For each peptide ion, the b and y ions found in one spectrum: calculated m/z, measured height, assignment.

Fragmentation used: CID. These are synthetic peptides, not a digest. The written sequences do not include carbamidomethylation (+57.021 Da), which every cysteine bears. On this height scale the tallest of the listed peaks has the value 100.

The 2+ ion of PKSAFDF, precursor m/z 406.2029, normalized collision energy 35
166.086 69 y1
226.155 15 b2
281.113 40 y2
313.187 16 b3
323.663 97 b6++
357.676 8 y6++
384.224 11 b4
428.182 8 y3
499.219 9 y4
531.293 34 b5
586.251 8 y5
646.320 100 b6
714.346 12 y6

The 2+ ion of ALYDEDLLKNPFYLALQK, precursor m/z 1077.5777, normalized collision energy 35
459.293 14 y4
572.377 14 y5
592.261 14 b5
707.288 14 b6
735.440 100 y6
781.951 7 y13++
791.893 7 b13++
820.372 36 b7
846.472 14 y14++
848.435 14 b14++
903.985 7 y15++
933.456 43 b8
940.496 7 b16++
979.561 93 y8
985.517 21 y16++
1042.059 7 y17++
1061.551 7 b9
1093.604 93 y9
1175.594 36 b10
1221.699 86 y10
1334.783 50 y11
1419.715 7 b12
1447.867 29 y12
1562.894 14 y13
1582.779 14 b13
1695.863 7 b14
1766.900 14 b15
1879.984 14 b16

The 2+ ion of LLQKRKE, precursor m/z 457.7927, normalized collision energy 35
227.175 12 b2
242.168 5 b4++
276.155 4 y2
320.219 3 b5++
344.709 13 y5++
355.234 5 b3
384.266 100 b6++
401.251 50 y6++
432.257 10 y3
560.352 18 y4
639.430 6 b5
688.410 28 y5
767.525 1 b6
801.494 2 y6

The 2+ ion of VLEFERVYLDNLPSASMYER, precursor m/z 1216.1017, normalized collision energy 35
685.297 2 y5
756.334 2 y6
774.414 5 b6
907.449 22 y15++
940.419 20 y8
971.970 2 y16++
1036.546 5 b8
1045.504 22 y17++
1053.503 7 y9
1149.630 10 b9
1166.568 3 y19++
1167.546 100 y10
1264.657 92 b10
1282.573 8 y11
1378.700 5 b11
1395.657 5 y12
1491.784 12 b12
1558.721 7 y13
1657.789 7 y14
1746.906 2 b15

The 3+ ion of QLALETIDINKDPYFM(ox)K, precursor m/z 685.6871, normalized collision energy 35
242.150 2 b2
294.148 2 y2
313.187 2 b3
351.170 4 y5++
408.683 4 y6++
441.217 2 y3
472.731 2 y7++
529.752 4 y8++
555.314 1 b5
586.294 15 y9++
604.280 2 y4
620.351 2 b11++
643.808 9 y10++
677.864 2 b12++
700.350 11 y11++
701.333 67 y5
750.874 80 y12++
807.922 4 b14++
815.395 100 y13++
816.360 29 y6
871.937 31 y14++
907.456 66 y15++
944.455 2 y7
954.974 1 b16++
963.998 2 y16++
1058.498 2 y8

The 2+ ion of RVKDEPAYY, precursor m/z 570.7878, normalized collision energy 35
182.081 2 y1
256.177 2 b2
345.145 17 y2
363.201 2 b6++
384.272 5 b3
398.719 9 b7++
416.182 12 y3
443.203 3 y7++
480.251 100 b8++
499.299 25 b4
513.234 9 y4
628.341 22 b5
642.277 5 y5
725.394 3 b6
796.431 31 b7
959.495 5 b8

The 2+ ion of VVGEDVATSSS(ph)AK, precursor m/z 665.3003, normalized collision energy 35
199.144 16 b2
218.150 2 y2
256.166 6 b3
366.152 1 y7++
385.208 24 b4
472.180 16 y4
500.235 25 b5
537.721 4 y10++
559.212 23 y5
566.232 14 y11++
599.304 32 b6
615.766 87 y12++
660.260 1 y6
670.341 1 b7
731.297 60 y7
771.388 8 b8
830.366 19 y8
858.420 7 b9
945.452 45 b10
1074.435 4 y10
1112.451 2 b11
1131.457 100 y11
1183.488 4 b12
1230.525 1 y12

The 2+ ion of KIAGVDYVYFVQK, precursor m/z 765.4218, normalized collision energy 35
242.186 6 b2
292.674 4 b6++
313.223 4 b3
370.245 1 b4
374.240 3 y3
392.224 1 y6++
423.740 2 b8++
469.313 3 b5
473.755 3 y7++
505.271 5 b9++
521.308 2 y4
531.269 2 y8++
578.805 3 b10++
580.803 4 y9++
584.340 4 b6
609.314 8 y10++
628.340 3 b11++
644.832 25 y11++
684.372 13 y5
692.369 29 b12++
701.374 82 y12++
747.404 48 b7
846.472 3 b8
946.503 4 y7
1009.535 2 b9
1061.530 3 y8
1156.604 3 b10
1160.599 4 y9
1217.620 8 y10
1255.672 2 b11
1288.657 23 y11
1383.731 2 b12
1401.741 100 y12

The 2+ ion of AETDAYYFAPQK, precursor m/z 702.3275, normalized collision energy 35
201.087 2 b2
302.135 7 b3
372.224 85 y3
417.162 7 b4
443.261 98 y4
488.199 24 b5
551.764 2 y9++
590.330 53 y5
602.288 36 y10++
651.262 55 b6
666.809 20 y11++
753.393 100 y6
814.325 25 b7
916.456 58 y7
961.394 71 b8
987.493 13 y8
1032.431 78 b9
1102.520 18 y9
1203.568 18 y10
1257.542 4 b11

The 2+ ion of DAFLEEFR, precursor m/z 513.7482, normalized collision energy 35
175.119 6 y1
187.071 14 b2
290.640 3 y4++
322.187 12 y2
334.140 62 b3
347.182 1 y5++
420.716 79 y6++
447.224 56 b4
451.230 35 y3
456.235 4 y7++
576.266 20 b5
580.273 100 y4
693.357 94 y5
705.309 8 b6
840.425 41 y6
852.377 5 b7

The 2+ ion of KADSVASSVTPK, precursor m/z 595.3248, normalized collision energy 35
200.139 10 b2
244.166 48 y2
286.656 3 b6++
309.676 1 y6++
315.166 23 b3
345.213 24 y3
373.688 2 b8++
402.198 5 b4
423.222 20 b9++
438.245 3 y9++
444.282 5 y4
473.746 16 b10++
495.759 3 y10++
501.267 27 b5
522.272 6 b11++
531.314 19 y5
572.304 24 b6
618.346 100 y6
659.336 8 b7
689.383 87 y7
746.368 7 b8
788.451 26 y8
845.436 76 b9
875.483 62 y9
946.484 78 b10
990.510 63 y10
1043.537 24 b11
1061.547 91 y11

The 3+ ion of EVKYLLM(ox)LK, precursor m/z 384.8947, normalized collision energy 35
147.113 2 y1
204.120 2 y3++
260.197 34 y2
317.184 7 b5++
407.232 62 y3
462.783 4 y7++
520.316 100 y4
633.400 3 y5

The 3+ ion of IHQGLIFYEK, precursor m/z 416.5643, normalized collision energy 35
251.150 2 b2
275.161 14 b5++
293.647 66 y4++
331.703 51 b6++
350.189 43 y5++
405.237 12 b7++
436.230 3 b4
439.219 26 y3
486.769 1 b8++
499.271 3 y8++
549.314 57 b5
551.290 3 b9++
567.801 2 y9++
586.287 100 y4
662.398 26 b6
699.371 21 y5